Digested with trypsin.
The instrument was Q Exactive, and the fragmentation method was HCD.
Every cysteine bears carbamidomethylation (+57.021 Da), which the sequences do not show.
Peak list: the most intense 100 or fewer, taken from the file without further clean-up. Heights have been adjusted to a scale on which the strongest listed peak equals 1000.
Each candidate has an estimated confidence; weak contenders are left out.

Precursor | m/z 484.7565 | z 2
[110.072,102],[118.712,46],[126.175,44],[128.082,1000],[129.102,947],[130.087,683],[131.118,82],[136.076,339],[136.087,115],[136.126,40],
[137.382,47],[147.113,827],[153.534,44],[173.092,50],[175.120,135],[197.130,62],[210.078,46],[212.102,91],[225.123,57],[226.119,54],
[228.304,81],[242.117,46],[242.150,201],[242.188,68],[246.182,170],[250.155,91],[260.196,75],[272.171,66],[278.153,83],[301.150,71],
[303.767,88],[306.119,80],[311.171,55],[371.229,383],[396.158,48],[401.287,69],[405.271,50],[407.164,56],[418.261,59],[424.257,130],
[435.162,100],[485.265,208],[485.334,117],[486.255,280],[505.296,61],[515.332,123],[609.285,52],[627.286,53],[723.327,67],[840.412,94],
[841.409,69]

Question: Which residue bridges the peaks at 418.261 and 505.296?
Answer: The interval measures 87.035 and matches serine (S), residue mass 87.032.

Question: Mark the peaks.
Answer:
m/z 129.102: y1-H2O
m/z 147.113: y1
m/z 130.087: y1-NH3
m/z 136.076: immonium Y
m/z 246.182: y2
m/z 840.412: y8
m/z 301.150: b3
m/z 841.409: y8 isotope
m/z 723.327: b7
m/z 505.296: y5
m/z 418.261: y4

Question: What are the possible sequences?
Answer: KGDYSTAVK
Chance of being right: 99%
Close rivals: n/a

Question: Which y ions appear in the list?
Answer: y1, y2, y4, y5 and y8.

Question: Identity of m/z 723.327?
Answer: Peak m/z 723.327 -> b7: the first 7 residues (KGDYSTA), charge 1+.

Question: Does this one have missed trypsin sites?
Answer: 1, C-terminal to K1.